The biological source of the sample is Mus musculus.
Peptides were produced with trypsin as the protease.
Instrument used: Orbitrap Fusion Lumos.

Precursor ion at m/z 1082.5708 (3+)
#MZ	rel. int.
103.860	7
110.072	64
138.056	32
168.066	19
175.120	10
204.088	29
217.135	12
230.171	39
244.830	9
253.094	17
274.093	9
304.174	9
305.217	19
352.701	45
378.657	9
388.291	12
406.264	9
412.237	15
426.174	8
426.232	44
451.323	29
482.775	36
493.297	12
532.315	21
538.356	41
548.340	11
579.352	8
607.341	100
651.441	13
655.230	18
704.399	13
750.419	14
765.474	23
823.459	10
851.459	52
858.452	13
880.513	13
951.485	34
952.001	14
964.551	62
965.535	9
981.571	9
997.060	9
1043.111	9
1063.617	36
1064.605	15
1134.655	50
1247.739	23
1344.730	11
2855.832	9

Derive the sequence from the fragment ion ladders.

The 3+ precursor ion, m/z 1082.5708, has neutral mass 3244.691 Da.

y ions, from the C-terminus, starting at water plus a proton (19.018):
y1 451.323: +432.305 = K(+304.21)
y2 538.356: +87.033 = S
y3 651.441: +113.085 = L/I
y4 765.474: +114.033 = N
y5 880.513: +115.039 = D
y6 981.571: +101.058 = T
Delta mass, final y ion to intact peptide (MH+): 2264.13 = an unread stretch

b ions: N-terminus first, starting mass one proton (1.007):
b1 406.264: +405.257 = T with the terminal +304.21
b2 493.297: +87.033 = S
b3 607.341: +114.044 = N
b4 704.399: +97.058 = P
b5 851.459: +147.060 = F
b6 964.551: +113.092 = L/I
b7 1063.617: +99.066 = V
b8 1134.655: +71.038 = A
b9 1247.739: +113.084 = L/I

b 1247.739 plus y 981.571 differs from the neutral mass plus two protons by 1017.40 = an unread stretch

Putting the steps together: [TMTpro]-TSNPFLVAL[1017.40]TDNLSK[TMTpro]. This is not a full sequence. Read L as L or I.

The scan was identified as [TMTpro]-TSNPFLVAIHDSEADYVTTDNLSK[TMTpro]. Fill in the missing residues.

1017.40 Da is HDSEADYVT, whose residues add up to 1017.404.
Peptide mass: 3244.675 Da (calculated).

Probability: 99%
Fragment matches:
110.072: immonium H
253.094: int(HD)
305.217: whole tag
406.264: b1
451.323: y1
482.775: y6-NH3²⁺
493.297: b2
538.356: y2
579.352: a3
607.341: b3
651.441: y3
704.399: b4
750.419: b11²⁺
765.474: y4
851.459: b5
858.452: b13²⁺
880.513: y5
951.485: b15²⁺
964.551: b6
981.571: y6
1063.617: b7
1064.605: y7-H2O
1134.655: b8
1247.739: b9
1344.730: y9